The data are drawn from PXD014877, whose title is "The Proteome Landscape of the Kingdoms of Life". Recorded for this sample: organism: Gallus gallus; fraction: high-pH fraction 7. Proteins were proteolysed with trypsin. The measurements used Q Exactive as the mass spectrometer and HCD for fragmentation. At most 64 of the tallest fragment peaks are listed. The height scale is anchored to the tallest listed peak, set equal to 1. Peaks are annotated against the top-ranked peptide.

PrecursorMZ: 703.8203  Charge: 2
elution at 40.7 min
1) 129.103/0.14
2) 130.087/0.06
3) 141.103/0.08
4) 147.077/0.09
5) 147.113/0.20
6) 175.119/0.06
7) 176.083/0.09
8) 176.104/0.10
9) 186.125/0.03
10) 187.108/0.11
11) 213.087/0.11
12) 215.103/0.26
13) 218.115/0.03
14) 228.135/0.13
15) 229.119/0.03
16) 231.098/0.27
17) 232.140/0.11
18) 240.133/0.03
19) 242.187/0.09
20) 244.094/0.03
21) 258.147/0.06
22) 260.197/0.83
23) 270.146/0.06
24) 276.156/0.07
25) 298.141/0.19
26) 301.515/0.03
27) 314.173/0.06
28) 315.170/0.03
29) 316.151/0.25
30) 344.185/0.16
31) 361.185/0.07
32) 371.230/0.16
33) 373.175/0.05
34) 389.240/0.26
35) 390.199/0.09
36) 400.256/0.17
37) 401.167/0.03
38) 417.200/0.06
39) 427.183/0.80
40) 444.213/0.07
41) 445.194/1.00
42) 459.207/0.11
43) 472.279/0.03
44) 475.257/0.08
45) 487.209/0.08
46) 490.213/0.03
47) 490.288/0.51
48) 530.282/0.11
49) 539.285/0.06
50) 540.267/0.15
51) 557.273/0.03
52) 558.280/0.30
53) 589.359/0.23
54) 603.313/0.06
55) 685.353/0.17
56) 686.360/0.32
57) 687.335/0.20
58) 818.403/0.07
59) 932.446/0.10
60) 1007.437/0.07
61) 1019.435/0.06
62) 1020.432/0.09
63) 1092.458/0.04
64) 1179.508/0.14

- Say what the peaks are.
  175.119 (y_1 +R), 232.140 (y_2 +G), 361.185 (y_3 +E), 603.313 (y_5 +EI), 818.403 (y_7 +NT), 932.446 (y_8 +N), 1179.508 (y_10 +SC[+57.0215]), 228.135 (b_2 +LN), 315.170 (b_3 +S), 687.335 (y_6-NH3), 298.141 (b_3-NH3)

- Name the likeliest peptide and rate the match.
  1. LNSC[+57.0215]NNTEIEGR | 99%

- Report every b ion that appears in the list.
  b2 and b3.

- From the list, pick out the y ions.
  y1, y2, y3, y5, y7, y8 and y10.

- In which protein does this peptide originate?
  Nucleolin (NCL, P15771, Gallus gallus), residues 515 to 526.